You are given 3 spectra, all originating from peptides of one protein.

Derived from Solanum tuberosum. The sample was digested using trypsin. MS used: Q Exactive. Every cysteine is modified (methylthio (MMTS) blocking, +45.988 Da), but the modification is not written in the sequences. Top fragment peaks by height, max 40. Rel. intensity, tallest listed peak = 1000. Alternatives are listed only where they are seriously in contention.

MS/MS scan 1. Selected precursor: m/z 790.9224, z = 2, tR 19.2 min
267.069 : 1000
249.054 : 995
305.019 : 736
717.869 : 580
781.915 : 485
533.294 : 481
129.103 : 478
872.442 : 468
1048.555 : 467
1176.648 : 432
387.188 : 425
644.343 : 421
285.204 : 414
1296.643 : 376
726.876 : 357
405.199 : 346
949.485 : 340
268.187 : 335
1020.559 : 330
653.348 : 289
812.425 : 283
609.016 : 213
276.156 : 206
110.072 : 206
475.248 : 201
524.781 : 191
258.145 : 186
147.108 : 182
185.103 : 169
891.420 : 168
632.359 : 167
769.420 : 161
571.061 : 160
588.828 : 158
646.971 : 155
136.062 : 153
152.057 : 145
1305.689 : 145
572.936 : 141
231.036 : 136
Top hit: KRPAETEHVKEEK
Probability correct: 0.99
Also possible: none
Fragment annotation: 276.156 y2 +EK, 405.199 y3 +E, 533.294 y4 +K, 632.359 y5 +V, 769.420 y6 +H, 1296.643 y11, 726.876 y12^2 +R, 285.204 b2 +KR, 812.425 b7, 949.485 b8 +H, 475.248 b8^2, 1048.555 b9 +V, 524.781 b9^2, 1176.648 b10 +K, 588.828 b10^2, 1305.689 b11 +E, 653.348 b11^2, 717.869 b12^2 +E, 129.103 y1-H2O, 258.145 y2-H2O, 387.188 y3-H2O, 644.343 b11-H2O^2, 1020.559 a9, 781.915 precursor-H2O^2, 110.072 immonium H

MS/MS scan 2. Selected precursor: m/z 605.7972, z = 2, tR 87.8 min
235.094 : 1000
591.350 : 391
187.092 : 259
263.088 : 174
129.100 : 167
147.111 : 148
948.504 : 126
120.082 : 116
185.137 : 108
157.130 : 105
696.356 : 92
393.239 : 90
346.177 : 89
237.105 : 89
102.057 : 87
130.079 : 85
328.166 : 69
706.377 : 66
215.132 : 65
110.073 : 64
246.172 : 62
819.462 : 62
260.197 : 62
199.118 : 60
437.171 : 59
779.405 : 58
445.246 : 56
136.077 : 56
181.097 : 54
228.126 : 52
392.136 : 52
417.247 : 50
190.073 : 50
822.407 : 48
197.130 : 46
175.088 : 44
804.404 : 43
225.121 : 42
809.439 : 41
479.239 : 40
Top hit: CIELDPTFVK
Probability correct: 0.99
Also possible: none
Fragment annotation: 147.111 y1 +K, 591.350 y5, 706.377 y6 +D, 819.462 y7 +L, 948.504 y8 +E, 263.088 b2 +CI, 235.094 a2, 328.166 internal-PTF-H2O, 346.177 internal-PTF, 445.246 internal-PTFV, 120.082 immonium F

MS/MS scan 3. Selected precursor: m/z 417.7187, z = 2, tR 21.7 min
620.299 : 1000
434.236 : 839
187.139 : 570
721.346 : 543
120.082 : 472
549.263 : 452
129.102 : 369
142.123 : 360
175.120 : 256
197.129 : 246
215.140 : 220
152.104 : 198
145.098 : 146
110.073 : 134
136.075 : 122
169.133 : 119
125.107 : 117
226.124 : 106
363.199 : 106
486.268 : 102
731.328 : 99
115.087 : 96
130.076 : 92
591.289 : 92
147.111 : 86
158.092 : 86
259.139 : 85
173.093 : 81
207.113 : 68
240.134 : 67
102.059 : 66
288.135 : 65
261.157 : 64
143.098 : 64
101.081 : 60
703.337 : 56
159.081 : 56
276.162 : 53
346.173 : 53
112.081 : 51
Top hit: LTADASTR
Probability correct: 0.99
Also possible: none
Fragment annotation: 175.120 y1 +R, 363.199 y3 +ST, 434.236 y4 +A, 549.263 y5 +D, 620.299 y6 +A, 721.346 y7 +T, 215.140 b2 +LT, 158.092 y1-NH3, 259.139 y2-NH3, 346.173 y3-NH3, 703.337 y7-H2O, 197.129 b2-H2O, 145.098 internal-TA-CO, 173.093 internal-TA

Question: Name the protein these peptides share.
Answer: STI1 domain-containing protein (KY290_035441, A0ABQ7U7W9).

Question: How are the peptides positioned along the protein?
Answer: LTADASTR (143-150), KRPAETEHVKEEK (212-224), CIELDPTFVK (450-459).

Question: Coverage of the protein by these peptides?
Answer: Sequence coverage: 31/579 residues, 5%.